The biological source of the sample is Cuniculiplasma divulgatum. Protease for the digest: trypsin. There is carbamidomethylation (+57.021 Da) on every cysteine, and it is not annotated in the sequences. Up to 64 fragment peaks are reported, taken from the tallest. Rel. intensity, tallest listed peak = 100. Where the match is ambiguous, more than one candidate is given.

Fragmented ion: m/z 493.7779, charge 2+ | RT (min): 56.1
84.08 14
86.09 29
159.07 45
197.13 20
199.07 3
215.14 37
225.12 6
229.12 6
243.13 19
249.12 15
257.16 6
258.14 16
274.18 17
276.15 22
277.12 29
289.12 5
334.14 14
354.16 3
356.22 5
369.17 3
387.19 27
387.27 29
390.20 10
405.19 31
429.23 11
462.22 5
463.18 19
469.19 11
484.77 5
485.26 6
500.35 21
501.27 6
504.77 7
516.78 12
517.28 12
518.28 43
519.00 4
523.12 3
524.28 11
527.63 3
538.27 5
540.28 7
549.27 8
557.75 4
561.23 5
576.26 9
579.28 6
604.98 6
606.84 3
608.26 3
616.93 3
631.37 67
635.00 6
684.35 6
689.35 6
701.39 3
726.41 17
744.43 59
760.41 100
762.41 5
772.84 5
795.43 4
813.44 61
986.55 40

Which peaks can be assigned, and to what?
274.18 [y_2+], 387.27 [y_3+], 500.35 [y_4+], 744.43 [y_6+], 243.13 [b_2+], 257.16 [y_2-NH3+], 726.41 [y_6-H2O+], 225.12 [b_2-H2O+], 354.16 [b_3-H2O+], 469.19 [b_4-H2O+], 215.14 [a_2+], 484.77 [p-H2O++], 485.26 [p-NH3++], 986.55 [p+]

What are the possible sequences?
1) ELEDLLVR (0.98)